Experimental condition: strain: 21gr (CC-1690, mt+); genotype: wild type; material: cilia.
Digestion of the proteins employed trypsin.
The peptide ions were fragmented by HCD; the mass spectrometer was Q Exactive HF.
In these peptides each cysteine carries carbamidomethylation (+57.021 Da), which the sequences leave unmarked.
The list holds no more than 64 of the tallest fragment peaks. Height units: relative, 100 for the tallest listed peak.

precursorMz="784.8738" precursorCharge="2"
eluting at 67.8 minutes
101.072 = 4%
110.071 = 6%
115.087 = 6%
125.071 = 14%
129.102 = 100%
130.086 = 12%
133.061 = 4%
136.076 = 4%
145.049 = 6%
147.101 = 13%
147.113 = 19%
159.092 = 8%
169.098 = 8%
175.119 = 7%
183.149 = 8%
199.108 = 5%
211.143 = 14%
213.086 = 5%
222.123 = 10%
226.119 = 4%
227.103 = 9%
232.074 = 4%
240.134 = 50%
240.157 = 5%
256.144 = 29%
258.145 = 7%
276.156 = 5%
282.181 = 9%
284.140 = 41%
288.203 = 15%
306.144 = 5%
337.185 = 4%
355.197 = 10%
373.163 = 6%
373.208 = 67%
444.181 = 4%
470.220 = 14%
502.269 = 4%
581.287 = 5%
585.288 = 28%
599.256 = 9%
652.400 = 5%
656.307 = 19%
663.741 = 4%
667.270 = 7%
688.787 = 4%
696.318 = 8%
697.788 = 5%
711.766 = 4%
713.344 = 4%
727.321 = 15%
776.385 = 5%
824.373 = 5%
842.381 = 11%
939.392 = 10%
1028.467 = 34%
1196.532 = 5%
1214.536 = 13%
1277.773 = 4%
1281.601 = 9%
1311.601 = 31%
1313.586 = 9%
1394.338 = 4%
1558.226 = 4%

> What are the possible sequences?
EKPWWEQPDPEK (prob. 99%)

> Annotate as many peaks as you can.
101.072 → immonium Q
129.102 → y1-H2O
130.086 → y1-NH3
147.113 → y1
159.092 → immonium W
199.108 → int(PE-CO)
213.086 → int(PD)
226.119 → int(QP)
227.103 → int(PE)
240.134 → b2-H2O
256.144 → int(PW-CO)
258.145 → b2
276.156 → y2
284.140 → int(PW)
337.185 → b3-H2O
355.197 → b3
373.163 → int(WW)
373.208 → y3
470.220 → y4-H2O
585.288 → y5
599.256 → y9-NH3++
656.307 → y10++
696.318 → y6-NH3
713.344 → y6
727.321 → int(PWWEQ)
824.373 → y7-H2O
842.381 → y7
1028.467 → y8
1196.532 → b9
1214.536 → y9
1311.601 → y10

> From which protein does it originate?
Uncharacterized protein (CHLRE_09g389150v5, A0A2K3DDM6), residues 1034 to 1045.

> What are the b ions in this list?
b2, b3 and b9.

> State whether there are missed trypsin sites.
No missed cleavages.